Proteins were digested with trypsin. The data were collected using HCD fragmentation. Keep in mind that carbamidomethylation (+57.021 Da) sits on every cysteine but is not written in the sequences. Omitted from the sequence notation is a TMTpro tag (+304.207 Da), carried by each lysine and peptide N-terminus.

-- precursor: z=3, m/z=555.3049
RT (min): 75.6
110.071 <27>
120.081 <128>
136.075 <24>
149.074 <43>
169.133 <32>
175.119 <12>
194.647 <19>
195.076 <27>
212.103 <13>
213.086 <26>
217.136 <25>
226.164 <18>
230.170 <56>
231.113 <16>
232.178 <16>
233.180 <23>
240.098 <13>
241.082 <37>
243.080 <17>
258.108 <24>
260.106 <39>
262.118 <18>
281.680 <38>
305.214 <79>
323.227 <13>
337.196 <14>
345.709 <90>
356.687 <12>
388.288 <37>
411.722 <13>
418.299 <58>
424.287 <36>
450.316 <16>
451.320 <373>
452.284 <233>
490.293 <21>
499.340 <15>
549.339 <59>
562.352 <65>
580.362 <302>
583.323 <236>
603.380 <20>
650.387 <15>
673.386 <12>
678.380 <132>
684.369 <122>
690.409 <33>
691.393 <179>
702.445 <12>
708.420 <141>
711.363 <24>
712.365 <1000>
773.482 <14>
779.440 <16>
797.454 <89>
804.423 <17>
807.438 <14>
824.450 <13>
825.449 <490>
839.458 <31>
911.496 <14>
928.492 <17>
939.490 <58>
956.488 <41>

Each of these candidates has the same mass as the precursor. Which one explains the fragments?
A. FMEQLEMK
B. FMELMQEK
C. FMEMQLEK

B
Matches among the b and y ions: 5 for A, 10 for B and 6 for C.

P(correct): 0.99
Fragment annotation:
712.37,b3
825.45,b4
451.32,y1
580.36,y2
583.32,b2
452.28,b1
691.39,y3-NH3
708.42,y3
120.08,imm. F
684.37,a3
345.71,y3-H2O^2+
797.45,a4
305.21,tag ion
562.35,y2-H2O
956.49,b5
260.11,internal MQ
281.68,y2-H2O^2+
424.29,a1
690.41,y3-H2O
839.46,y4
258.11,internal QE
226.16,y1^2+
928.49,a5
807.44,b4-H2O
240.10,internal QE-H2O
411.72,y4-NH3^2+